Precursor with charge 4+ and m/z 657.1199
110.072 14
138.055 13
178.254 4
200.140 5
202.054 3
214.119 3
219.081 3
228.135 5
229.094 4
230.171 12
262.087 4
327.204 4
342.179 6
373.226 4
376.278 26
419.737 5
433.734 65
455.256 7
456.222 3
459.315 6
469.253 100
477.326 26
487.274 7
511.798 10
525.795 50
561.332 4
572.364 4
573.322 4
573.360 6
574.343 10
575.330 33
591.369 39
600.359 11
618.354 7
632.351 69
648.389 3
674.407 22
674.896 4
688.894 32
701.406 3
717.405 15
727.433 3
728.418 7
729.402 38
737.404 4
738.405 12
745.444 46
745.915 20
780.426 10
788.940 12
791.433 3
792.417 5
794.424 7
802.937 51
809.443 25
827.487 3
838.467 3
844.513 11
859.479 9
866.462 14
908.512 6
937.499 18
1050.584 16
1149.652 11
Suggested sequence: [+229.1629]-EAGIEHAIVNLGGNIVAM[+15.9949]NTK[+229.1629], probability 0.99
Calculated mass: 2624.4362 Da
Error: +5.5 ppm
Share of listed intensity explained: 89%
Bonds covered: 18 of 20
Measured neutral mass: 2624.450 Da
Residues whose order the peaks leave open: E1-G3
Annotation:
110.072 14 imm. H
138.055 13 unassigned
178.254 4 unassigned
200.140 5 internal-NL-CO
202.054 3 unassigned
214.119 3 internal-VN
219.081 3 internal-AM[+15.9949]
228.135 5 internal-NL
229.094 4 internal-GGN
230.171 12 intact tag
262.087 4 internal-M[+15.9949]N
327.204 4 internal-IVN
342.179 6 internal-NLGG
373.226 4 unassigned
376.278 26 y1
419.737 5 unassigned
433.734 65 b6 2+
455.256 7 unassigned
456.222 3 unassigned
459.315 6 y2-H2O
469.253 100 b7 2+
477.326 26 y2
487.274 7 b3
511.798 10 unassigned
525.795 50 b8 2+
561.332 4 unassigned
572.364 4 a4
573.322 4 unassigned
573.360 6 y3-H2O
574.343 10 y3-NH3
575.330 33 b9 2+
591.369 39 y3
600.359 11 b4
618.354 7 unassigned
632.351 69 b10 2+
648.389 3 unassigned
674.407 22 y4-CH4SO
674.896 4 unassigned
688.894 32 b11 2+
701.406 3 a5
717.405 15 b12 2+
727.433 3 unassigned
728.418 7 unassigned
729.402 38 b5
737.404 4 b13-NH3 2+
738.405 12 y4
745.444 46 y5-CH4SO
745.915 20 b13 2+
780.426 10 unassigned
788.940 12 unassigned
791.433 3 y5-H2O
792.417 5 y5-NH3
794.424 7 b14-NH3 2+
802.937 51 b14 2+
809.443 25 y5
827.487 3 unassigned
838.467 3 a6
844.513 11 y6-CH4SO
859.479 9 b15 2+
866.462 14 b6
908.512 6 y6
937.499 18 b7
1050.584 16 b8
1149.652 11 b9

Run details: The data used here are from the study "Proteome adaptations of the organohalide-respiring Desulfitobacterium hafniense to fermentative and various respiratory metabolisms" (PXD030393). Origin (species): Desulfitobacterium hafniense DCB-2. Conditions of this sample: strain: DCB-2; material: cells; extract: OFF-Gel peptide fraction; fraction: 05. Proteolytic enzyme: trypsin. Fragment spectra were generated by HCD and measured on Orbitrap Fusion Lumos.